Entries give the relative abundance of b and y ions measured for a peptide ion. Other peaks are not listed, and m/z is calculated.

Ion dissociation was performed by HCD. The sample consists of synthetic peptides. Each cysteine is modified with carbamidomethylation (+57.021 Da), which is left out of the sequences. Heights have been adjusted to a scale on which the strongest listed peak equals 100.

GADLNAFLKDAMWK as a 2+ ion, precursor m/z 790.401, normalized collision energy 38
129.066(37) b2
147.113(30) y1
244.093(100) b3
333.192(41) y2
357.177(5) b4
464.233(13) y3
471.220(4) b5
519.776(2) y8^2
535.270(23) y4
542.257(11) b6
555.294(3) y9^2
612.316(3) y10^2
650.297(24) y5
726.371(1) y12^2
778.392(24) y6
802.409(4) b8
891.476(22) y7
1038.544(17) y8
1045.531(7) b10
1109.581(12) y9
1116.568(6) b11
1223.624(8) y10
1247.609(2) b12

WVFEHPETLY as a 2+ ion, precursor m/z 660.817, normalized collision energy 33
182.081(94) y1
286.155(45) b2
295.165(22) y2
396.213(4) y3
433.223(4) b3
463.214(2) b7^2
513.738(6) b8^2
525.255(3) y4
562.266(7) b4
570.280(2) b9^2
622.308(62) y5
699.325(46) b5
759.367(21) y6
796.378(5) b6
888.410(6) y7
925.420(15) b7
1026.468(41) b8
1035.478(100) y8
1134.547(25) y9
1139.552(17) b9

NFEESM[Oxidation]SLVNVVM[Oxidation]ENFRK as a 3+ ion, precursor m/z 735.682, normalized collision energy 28
147.113(14) y1
262.119(48) b2
391.161(41) b3
470.239(9) y7^2
520.204(5) b4
564.325(5) y4
576.795(12) y9^2
626.329(21) y10^2
682.871(5) y11^2
693.368(16) y5
726.387(46) y12^2
799.905(18) y13^2
840.403(25) y6
843.421(61) y14^2
907.942(70) y15^2
939.472(25) y7
972.464(100) y16^2
1038.540(9) y8
1045.998(5) y17^2
1152.583(27) y9
1251.651(14) y10

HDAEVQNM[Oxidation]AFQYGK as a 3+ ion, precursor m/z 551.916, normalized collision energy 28
147.113(11) y1
204.134(29) y2
253.093(21) b2
276.624(8) b5^2
321.666(4) y5^2
324.130(8) b3
340.654(11) b6^2
367.198(50) y3
397.675(24) b7^2
430.702(10) y7^2
453.173(85) b4
471.193(61) b8^2
487.724(11) y8^2
495.256(26) y4
506.711(6) b9^2
552.241(100) b5
642.325(70) y5
680.300(45) b6
713.362(88) y6
794.343(31) b7
860.397(23) y7
941.378(4) b8
974.440(29) y8
1012.415(9) b9
1159.484(3) b10

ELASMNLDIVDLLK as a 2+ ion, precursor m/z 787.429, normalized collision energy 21
147.113(21) y1
243.134(46) b2
260.197(16) y2
314.171(29) b3
373.281(9) y3
401.203(16) b4
488.308(37) y4
532.244(13) b5
587.376(25) y5
630.847(17) y11^2
646.286(9) b6
666.366(44) y12^2
700.460(17) y6
722.908(7) y13^2
759.371(12) b7
815.487(73) y7
874.398(5) b8
928.571(39) y8
987.482(5) b9
1042.614(100) y9
1086.550(6) b10
1173.655(40) y10
1201.577(3) b11
1260.687(57) y11
1314.661(5) b12
1331.724(48) y12
1427.745(4) b13

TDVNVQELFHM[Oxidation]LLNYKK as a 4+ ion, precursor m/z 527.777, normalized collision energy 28
147.113(12) y1
217.082(72) b2
275.208(8) y2
276.661(3) y4^2
316.150(19) b3
354.864(3) y8^3
430.193(47) b4
438.271(7) y3
441.581(5) y10^3
463.262(4) y7^2
529.262(29) b5
531.792(21) y8^2
552.314(20) y4
560.304(9) y13^3
598.319(11) y14^3
605.326(38) y9^2
631.341(16) y15^3
657.320(6) b6
661.868(39) y10^2
665.398(5) y5
665.808(3) b11^2
726.389(100) y11^2
778.482(6) y6
786.363(7) b7
790.419(64) y12^2
839.953(38) y13^2
896.974(32) y14^2
925.518(6) y7
1062.576(6) y8

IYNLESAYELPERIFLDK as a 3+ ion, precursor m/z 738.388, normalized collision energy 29
147.113(8) y1
262.140(8) y2
277.155(23) b2
375.224(4) y3
391.198(23) b3
504.282(4) b4
565.832(6) y9^2
633.324(5) b5
711.885(10) y11^2
747.404(8) y12^2
790.920(33) y13^2
846.436(13) b14^2
855.441(66) y14^2
911.983(37) y15^2
969.004(100) y16^2
1017.573(23) y8
1050.536(32) y17^2
1130.657(8) y9
1259.699(6) y10

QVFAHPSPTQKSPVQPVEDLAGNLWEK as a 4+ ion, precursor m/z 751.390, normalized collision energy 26
147.113(17) y1
228.134(13) b2
276.155(4) y2
384.195(2) b7^2
409.214(4) y7^2
462.235(21) y3
465.756(2) y8^2
544.955(4) b15^3
547.275(2) b10^2
575.319(9) y4
577.306(6) b16^3
583.299(11) b5
637.325(4) y11^2
654.838(6) b12^2
685.851(21) y12^2
689.362(9) y5
703.365(6) b13^2
729.380(2) b20^3
746.058(6) y20^3
746.383(77) y6
752.899(96) b14^2
799.415(11) y14^2
816.928(21) b15^2
817.420(100) y7
853.106(2) y23^3
864.436(2) b8
914.989(4) b17^2
930.504(11) y8
965.484(6) b9
979.510(2) b18^2
1037.024(15) b19^2
1045.531(28) y9
1093.542(6) b10
1118.584(4) y20^2
1174.574(45) y10
1273.642(4) y11
1370.695(13) y12

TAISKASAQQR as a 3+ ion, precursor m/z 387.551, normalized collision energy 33
173.092(16) b2
175.119(15) y1
303.178(6) y2
394.722(12) y7^2
429.738(3) b9^2
431.236(8) y3
438.238(17) y8^2
494.780(4) y9^2
502.273(12) y4
530.299(3) y10^2
589.305(43) y5
660.342(100) y6
788.437(14) y7
875.469(21) y8